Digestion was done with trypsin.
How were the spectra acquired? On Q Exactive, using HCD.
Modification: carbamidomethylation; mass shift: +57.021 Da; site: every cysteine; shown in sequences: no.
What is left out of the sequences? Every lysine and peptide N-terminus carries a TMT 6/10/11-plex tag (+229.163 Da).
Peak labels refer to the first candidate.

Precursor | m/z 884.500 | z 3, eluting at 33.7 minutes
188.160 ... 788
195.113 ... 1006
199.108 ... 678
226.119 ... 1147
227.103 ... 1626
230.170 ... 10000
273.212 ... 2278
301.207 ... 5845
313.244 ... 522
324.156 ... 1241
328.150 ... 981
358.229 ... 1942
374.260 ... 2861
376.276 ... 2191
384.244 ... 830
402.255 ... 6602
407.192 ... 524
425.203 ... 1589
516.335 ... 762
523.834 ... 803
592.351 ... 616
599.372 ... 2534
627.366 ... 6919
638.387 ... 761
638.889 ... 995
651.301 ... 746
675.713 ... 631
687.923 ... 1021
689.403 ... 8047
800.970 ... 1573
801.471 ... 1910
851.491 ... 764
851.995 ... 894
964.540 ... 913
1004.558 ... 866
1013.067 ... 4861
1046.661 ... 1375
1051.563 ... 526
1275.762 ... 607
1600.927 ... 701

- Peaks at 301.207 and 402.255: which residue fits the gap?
  Delta = 101.048; match: threonine (T) (residue mass 101.048).

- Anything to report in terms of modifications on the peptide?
  No modifications to list.

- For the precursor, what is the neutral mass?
  Neutral mass: 2650.478 Da; formula: (m/z − 1.00728) × 3.

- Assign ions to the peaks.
  internal PP 195.113, internal TP 199.108, internal PQ 226.119, internal PE 227.103, whole tag 230.170, a1 273.212, b1 301.207, internal PPE 324.156, internal PET 328.150, a2 374.260, y1 376.276, b2-18 384.244, b2 402.255, internal PPET 425.203, y5^2 523.834, y3 592.351, a4 599.372, b4 627.366, y7^2 638.387, y7^2 13C 638.889, internal PPETPE 651.301, y8^2 687.923, y4 689.403, y10^2 800.970, y10^2 13C 801.471, y11^2 851.491, y11^2 13C 851.995, y13^2 964.540, y14-17^2 1004.558, y14^2 1013.067, y5 1046.661, b8 1051.563, y7 1275.762, y10 1600.927

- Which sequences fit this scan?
  ATPQPPETPEVTQKPSEK
Probability: 99%

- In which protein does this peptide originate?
  Cardiomyopathy-associated protein 5 (Cmya5, Q70KF4), residues 1938 to 1955.

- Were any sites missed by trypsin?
  No.

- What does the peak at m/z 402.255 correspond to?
  The peak at m/z 402.255 is assigned to b2, which represents the first 2 residues (AT), charge 1+.